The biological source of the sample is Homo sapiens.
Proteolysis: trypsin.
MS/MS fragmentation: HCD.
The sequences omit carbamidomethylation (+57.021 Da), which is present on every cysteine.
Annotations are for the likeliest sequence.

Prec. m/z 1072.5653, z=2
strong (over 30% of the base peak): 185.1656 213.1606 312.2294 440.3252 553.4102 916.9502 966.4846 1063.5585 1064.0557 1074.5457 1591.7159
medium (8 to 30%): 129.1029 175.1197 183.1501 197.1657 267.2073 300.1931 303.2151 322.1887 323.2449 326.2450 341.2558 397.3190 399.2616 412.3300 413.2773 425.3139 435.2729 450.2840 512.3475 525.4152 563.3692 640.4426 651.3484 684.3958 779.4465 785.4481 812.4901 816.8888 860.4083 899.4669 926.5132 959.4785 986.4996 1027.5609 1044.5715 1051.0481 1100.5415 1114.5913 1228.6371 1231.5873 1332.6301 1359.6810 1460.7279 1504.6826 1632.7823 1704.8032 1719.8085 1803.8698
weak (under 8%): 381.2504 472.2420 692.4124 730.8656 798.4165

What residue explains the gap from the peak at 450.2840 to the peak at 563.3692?
Gap: 113.0852 | Match: leucine or isoleucine (L/I) | Residue mass: 113.0841

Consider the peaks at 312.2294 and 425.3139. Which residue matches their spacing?
gap=113.0845; residue=leucine or isoleucine (L/I); residue mass=113.0841

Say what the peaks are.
{"y1-18": 129.1029, "a2": 185.1656, "b2": 213.1606, "internal VLS": 300.1931, "y2": 303.2151, "b3": 312.2294, "internal IVL": 326.2450, "a4": 397.3190, "internal IVLS": 413.2773, "b4": 425.3139, "y3": 450.2840, "b5": 512.3475, "y4": 563.3692, "b7": 684.3958, "y5": 692.4124, "y12^2": 730.8656, "y6": 779.4465, "b8": 785.4481, "y14^2": 816.8888, "y15^2": 860.4083, "y16^2": 916.9502, "y7": 926.5132, "y17^2": 966.4846, "y8": 1027.5609, "prec-18^2": 1063.5585, "prec-17^2": 1064.0557, "b11-17": 1100.5415, "y9": 1114.5913, "y10": 1228.6371, "y11": 1359.6810, "y12": 1460.7279, "y14": 1632.7823, "y15": 1719.8085}

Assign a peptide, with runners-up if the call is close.
VIVLSGDTMNSTFSEIFRK, confident, 99%

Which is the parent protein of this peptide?
Transketolase-like protein 2 (TKTL2, Q9H0I9), residues 339 to 357.